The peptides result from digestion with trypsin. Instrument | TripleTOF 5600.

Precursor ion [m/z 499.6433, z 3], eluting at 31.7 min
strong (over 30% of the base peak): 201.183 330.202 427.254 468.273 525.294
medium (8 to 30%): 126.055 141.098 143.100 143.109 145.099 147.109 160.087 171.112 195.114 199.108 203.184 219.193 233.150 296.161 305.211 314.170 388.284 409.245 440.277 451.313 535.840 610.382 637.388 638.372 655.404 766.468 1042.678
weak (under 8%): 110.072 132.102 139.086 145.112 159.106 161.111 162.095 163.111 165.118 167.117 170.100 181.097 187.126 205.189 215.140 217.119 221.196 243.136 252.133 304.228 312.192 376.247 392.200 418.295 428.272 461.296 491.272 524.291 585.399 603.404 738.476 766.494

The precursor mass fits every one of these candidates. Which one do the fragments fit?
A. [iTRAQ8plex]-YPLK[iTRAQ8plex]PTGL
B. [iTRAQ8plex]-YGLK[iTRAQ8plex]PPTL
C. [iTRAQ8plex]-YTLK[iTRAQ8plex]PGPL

B
Matching b and y ions: 2 for A, 8 for B and 2 for C.

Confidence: 99%
Interpreted peaks:
y1 132.102
int(PP-CO) 167.117
int(GL) 171.112
int(PT-H2O) 181.097
int(PP) 195.114
int(PT) 199.108
y2-H2O 215.140
y2 233.150
int(PPT) 296.161
whole tag 305.211
y3-H2O 312.192
y3 330.202
y4-H2O 409.245
y4 427.254
a1 440.277
b1 468.273
b2 525.294
b4²⁺ 535.840
a3 610.382
b3 638.372